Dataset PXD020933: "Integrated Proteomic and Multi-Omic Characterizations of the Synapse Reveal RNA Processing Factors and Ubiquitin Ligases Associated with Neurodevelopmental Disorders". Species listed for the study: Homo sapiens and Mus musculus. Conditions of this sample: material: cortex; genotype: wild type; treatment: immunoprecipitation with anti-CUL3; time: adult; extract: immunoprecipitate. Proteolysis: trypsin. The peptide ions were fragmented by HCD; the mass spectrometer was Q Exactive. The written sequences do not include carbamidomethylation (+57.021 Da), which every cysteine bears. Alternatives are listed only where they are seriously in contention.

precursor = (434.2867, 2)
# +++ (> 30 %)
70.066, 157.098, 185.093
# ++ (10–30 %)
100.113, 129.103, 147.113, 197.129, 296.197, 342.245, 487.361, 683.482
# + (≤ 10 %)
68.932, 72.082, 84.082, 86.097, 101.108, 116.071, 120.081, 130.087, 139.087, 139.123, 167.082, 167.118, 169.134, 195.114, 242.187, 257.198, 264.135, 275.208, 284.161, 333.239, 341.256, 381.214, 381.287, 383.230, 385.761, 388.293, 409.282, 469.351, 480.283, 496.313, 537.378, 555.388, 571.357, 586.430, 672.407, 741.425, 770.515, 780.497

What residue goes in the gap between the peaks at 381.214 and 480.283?
Observed 99.069, residue mass 99.068, matched to valine (V).

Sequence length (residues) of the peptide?
Its length is 8 residues.

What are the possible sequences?
PSPVVIKK
Conf.: 0.99

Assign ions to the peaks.
147.113 y1, 275.208 y2, 388.293 y3, 487.361 y4, 586.430 y5, 683.482 y6, 342.245 y6++, 770.515 y7, 385.761 y7++, 185.093 b2, 381.214 b4, 480.283 b5, 129.103 y1-H2O, 130.087 y1-NH3, 257.198 y2-H2O, 469.351 y4-H2O, 167.082 b2-H2O, 264.135 b3-H2O, 157.098 a2, 169.134 internal PV-CO, 197.129 internal PV, 242.187 internal IK, 284.161 internal SPV, 296.197 internal PVV, 341.256 internal VIK, 383.230 internal SPVV, 409.282 internal PVVI, 537.378 internal PVVIK, 70.066 immonium P, 72.082 immonium V, 84.082 immonium K-NH3, 86.097 immonium L/I, 101.108 immonium K

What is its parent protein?
Cullin-3 (CUL3, Q13618, Homo sapiens), residues 736 to 743 (not unique: other genes encoding it, 2).

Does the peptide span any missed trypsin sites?
1, C-terminal to K7.

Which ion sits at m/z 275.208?
Peak at m/z 275.208, assigned y2: the last 2 residues (KK), charge 1+.

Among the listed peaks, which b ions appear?
b2, b4 and b5.